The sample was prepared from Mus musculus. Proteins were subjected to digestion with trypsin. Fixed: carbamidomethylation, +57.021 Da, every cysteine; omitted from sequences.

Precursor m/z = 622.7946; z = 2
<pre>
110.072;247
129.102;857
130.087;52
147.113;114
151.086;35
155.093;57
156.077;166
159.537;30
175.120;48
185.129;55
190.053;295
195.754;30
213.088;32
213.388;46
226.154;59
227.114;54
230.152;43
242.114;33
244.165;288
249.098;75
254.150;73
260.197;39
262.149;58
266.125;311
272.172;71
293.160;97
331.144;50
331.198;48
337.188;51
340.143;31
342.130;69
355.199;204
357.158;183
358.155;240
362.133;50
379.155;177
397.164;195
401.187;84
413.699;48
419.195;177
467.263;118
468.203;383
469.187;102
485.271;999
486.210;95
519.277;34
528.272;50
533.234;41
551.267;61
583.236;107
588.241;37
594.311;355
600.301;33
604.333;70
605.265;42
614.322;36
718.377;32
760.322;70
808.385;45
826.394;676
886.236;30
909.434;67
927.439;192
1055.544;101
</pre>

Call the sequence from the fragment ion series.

Converting the precursor at m/z 622.7946 (2+) to neutral mass gives 1243.575 Da.

In the y series, reading runs from the C-terminus and begins at water plus a proton (19.018):
y1 147.113: +128.095 = K
y2 244.165: +97.052 = P
y3 331.198: +87.033 = S
y5 485.271: +154.073 = perhaps G + P (order unknown)
y6 600.301: +115.030 = D
y8 826.394: +226.093 = perhaps E + P (order unknown)
y9 927.439: +101.045 = T
y10 1055.544: +128.105 = K
The gap from the last y ion to the whole peptide (MH+) is 189.04, which corresponds to M(+15.99) with the terminal +42.01

The b-ion series, read from the N-terminus, with a start of 1.007 (one proton):
b1 190.053: +189.046 = M(+15.99) with the terminal +42.01
b3 419.195: +229.142 = perhaps K + T (order unknown)
b 760.322: +341.127 = an open gap

So far the sequence reads (+42.01)-M(+15.99)KT[226.093]D[154.073]SPK, with masses in place of the unread parts.

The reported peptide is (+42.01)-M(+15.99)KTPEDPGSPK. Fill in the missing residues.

226.093 = PE (calculated 226.095)
154.073 = PG (calculated 154.074)
The whole peptide comes to 1243.575 Da, against 1243.575 measured.

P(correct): 0.99
Interpreted peaks: 485.271 y5 | 129.102 y1-H2O | 826.394 y8 | 190.053 b1 | 244.165 y2 | 355.199 b3-CH4SO | 927.439 y9 | 419.195 b3 | 467.263 y5-H2O | 147.113 y1 | 583.236 int PEDPGS | 1055.544 y10 | 401.187 b3-H2O | 254.150 b2-CH4SO | 760.322 b6 | 342.130 int PED | 909.434 y9-H2O | 226.154 y2-H2O | 130.087 y1-NH3 | 528.272 y10++ | 413.699 y8++ | 331.198 y3 | 808.385 y8-H2O | 230.152 int KT | 242.114 int PGS | 600.301 y6 | 213.088 int DP